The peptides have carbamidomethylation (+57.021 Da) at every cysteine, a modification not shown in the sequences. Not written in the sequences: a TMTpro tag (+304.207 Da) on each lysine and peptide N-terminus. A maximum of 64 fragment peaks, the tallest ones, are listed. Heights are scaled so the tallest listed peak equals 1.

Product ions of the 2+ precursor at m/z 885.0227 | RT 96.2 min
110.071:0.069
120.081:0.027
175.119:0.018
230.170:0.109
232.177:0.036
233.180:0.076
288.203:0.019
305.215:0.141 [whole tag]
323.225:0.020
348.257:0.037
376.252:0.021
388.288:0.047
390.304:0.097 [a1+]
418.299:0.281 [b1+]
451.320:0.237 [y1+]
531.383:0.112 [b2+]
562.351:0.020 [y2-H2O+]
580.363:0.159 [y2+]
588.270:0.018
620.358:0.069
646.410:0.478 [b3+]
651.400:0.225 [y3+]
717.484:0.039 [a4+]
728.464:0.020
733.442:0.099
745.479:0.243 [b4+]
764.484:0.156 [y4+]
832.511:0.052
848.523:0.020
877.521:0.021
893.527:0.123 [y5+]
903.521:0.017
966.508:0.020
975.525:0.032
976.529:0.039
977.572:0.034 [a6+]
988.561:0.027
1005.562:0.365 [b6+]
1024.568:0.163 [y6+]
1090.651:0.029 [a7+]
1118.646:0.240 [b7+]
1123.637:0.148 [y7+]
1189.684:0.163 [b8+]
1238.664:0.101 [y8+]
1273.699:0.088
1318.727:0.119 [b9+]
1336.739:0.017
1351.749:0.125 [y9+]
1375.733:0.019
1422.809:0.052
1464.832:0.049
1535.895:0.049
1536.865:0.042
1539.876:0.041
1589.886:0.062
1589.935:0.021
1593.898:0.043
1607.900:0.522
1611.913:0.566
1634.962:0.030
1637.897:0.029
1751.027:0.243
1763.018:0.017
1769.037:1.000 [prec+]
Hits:
1. LLDVMELAEK, probability 99%
Molecular formula: C67[13C]14H139N13[15N]4O23S
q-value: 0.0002
Observed mass: 1768.031 Da
Order not fixed by the main ion series: none

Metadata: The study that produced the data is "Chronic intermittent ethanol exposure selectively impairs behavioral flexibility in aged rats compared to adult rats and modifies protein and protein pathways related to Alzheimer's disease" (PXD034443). Organism of origin: Rattus norvegicus. The sample: material: hippocampus; time: aged (70 weeks old at start); tmt mix: ethanol gavage and water gavage rats; fraction: 7. Proteins were digested with trypsin. Tandem mass spectra were obtained on Q Exactive HF.